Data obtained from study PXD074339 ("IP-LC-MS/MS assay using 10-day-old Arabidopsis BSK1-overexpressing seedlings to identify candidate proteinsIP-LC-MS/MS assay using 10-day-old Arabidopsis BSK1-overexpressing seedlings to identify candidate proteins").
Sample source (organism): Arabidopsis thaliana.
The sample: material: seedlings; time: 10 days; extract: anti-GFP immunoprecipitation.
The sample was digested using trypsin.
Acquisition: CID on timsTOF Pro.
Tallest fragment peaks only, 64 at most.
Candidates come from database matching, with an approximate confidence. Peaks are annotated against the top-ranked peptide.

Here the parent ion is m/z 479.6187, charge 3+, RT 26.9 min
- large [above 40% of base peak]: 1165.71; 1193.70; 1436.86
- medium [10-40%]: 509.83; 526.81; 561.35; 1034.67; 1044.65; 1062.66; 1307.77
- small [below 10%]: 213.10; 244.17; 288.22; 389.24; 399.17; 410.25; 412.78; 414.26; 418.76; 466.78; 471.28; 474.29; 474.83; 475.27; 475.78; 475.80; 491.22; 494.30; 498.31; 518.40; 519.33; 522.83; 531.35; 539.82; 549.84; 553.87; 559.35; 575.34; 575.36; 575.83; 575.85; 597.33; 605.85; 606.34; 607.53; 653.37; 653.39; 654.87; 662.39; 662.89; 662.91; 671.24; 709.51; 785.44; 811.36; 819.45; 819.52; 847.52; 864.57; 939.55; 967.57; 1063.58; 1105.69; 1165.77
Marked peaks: {"y2": 244.17, "b4": 498.31, "b9-H2O(2+)": 522.83, "y9-NH3(2+)": 539.82, "y10-NH3(2+)": 597.33, "y10(2+)": 605.85, "y11-H2O(2+)": 653.39, "y11(2+)": 662.39, "y11(2+)+i": 662.89, "y8": 939.55, "a9": 1034.67, "b9-H2O": 1044.65, "b9": 1062.66, "b10": 1193.70, "p": 1436.86}
Candidates:
  LIDRPLRPTMPK (90%)
PTMs: none; Calculated monoisotopic mass: 1435.8333 Da; Precursor mass error: +0.6 ppm; Share of listed intensity explained: 41%; Bonds covered: 5 of 11; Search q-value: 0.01